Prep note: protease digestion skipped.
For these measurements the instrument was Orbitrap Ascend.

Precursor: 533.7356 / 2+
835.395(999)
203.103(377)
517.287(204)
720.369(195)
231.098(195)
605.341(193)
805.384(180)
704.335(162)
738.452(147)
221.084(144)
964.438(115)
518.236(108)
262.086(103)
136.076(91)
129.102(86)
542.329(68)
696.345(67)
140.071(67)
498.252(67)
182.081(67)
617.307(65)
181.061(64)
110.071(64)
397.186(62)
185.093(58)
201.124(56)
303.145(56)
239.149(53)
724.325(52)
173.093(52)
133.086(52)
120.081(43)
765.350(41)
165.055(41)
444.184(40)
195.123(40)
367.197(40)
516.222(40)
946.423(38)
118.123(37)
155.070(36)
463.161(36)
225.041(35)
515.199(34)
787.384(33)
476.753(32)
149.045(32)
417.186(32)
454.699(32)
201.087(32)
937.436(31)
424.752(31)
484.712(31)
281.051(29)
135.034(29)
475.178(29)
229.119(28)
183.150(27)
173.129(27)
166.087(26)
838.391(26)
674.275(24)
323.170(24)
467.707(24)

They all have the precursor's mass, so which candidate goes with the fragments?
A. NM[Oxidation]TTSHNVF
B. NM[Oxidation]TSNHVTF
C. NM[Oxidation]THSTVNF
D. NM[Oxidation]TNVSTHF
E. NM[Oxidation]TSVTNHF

E, NM[Oxidation]TSVTNHF.

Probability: 0.99
Peak assignments:
  805.384 y7
  704.335 y6
  518.236 y4
  262.086 b2
  617.307 y5
  110.071 H immonium
  303.145 y2
  120.081 F immonium
  787.384 y7-18
  417.186 y3
  166.087 y1
  467.707 y8-18^2
Apparently also in the isolation window: TEDDGRPIY/2 at m/z 533.25, with y1 182.081, b2 231.098, y5 605.341, b6 674.275, y6 720.369, y7 835.395, y8 964.438